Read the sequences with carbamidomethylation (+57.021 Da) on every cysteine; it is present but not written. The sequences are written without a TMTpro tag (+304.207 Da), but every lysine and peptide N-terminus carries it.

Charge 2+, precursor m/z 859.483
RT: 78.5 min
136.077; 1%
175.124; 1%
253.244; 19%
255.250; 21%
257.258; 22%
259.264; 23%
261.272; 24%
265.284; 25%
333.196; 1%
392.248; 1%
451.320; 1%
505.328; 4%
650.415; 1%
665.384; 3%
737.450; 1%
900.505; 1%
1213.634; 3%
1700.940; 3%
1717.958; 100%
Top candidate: SIPSEYSAQK 0.90
Formula: C64[13C]14H126N14[15N]4O24; Theoretical neutral mass: 1716.9543 Da; Backbone bonds with an ion: 6 of 9; Neutral mass: 1716.951 Da; Order taken from the database: P3-E5, A8-Q9
Fragment matches: precursor at 1717.96 | b2 at 505.33 | y8 at 1213.63 | y4 at 737.45 | immonium Y at 136.08 | y1 at 451.32 | y5 at 900.51 | y3 at 650.42 | b1 at 392.25

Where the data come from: The sample material stems from Cricetulus griseus. Experimental condition: run type: fraction series; strain: CHO-K1 GS; material: cells; extract: tryptic peptides, high pH reversed-phase fraction; fraction: fraction 3. Peptides were generated by digestion with trypsin. Instrument | timsTOF Pro.